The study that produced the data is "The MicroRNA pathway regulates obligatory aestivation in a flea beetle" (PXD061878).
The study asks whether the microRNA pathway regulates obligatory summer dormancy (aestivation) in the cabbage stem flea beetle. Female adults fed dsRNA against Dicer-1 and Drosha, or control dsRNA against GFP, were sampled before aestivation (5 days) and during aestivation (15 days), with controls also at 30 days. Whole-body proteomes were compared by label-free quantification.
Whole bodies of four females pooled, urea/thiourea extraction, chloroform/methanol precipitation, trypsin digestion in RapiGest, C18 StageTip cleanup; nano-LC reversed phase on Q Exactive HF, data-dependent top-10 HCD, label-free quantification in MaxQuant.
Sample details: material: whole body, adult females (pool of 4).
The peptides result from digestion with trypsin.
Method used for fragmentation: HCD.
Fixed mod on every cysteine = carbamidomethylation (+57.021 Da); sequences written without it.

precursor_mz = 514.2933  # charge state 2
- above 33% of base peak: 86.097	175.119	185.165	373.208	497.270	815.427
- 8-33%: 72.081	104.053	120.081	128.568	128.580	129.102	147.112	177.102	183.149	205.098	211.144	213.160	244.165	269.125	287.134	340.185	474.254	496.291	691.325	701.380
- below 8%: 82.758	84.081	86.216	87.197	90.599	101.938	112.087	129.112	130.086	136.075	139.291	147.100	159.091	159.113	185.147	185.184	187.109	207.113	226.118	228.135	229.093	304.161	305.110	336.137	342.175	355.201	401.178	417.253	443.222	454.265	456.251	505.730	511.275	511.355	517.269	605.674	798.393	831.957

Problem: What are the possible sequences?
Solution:
#1 VINNITPEK (prob. 95%)

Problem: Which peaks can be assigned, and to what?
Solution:
ion	m/z
y1	147.11
y3	373.21
y4	474.25
y6	701.38
y7	815.43
b2	213.16
y1-18	129.10
y1-17	130.09
y3-18	355.20
y7-17	798.39
a2	185.17
IN internal	228.14
NN internal	229.09
INN internal	342.18
NNIT internal	443.22
imm V	72.08
imm K-17	84.08
imm L/I	86.10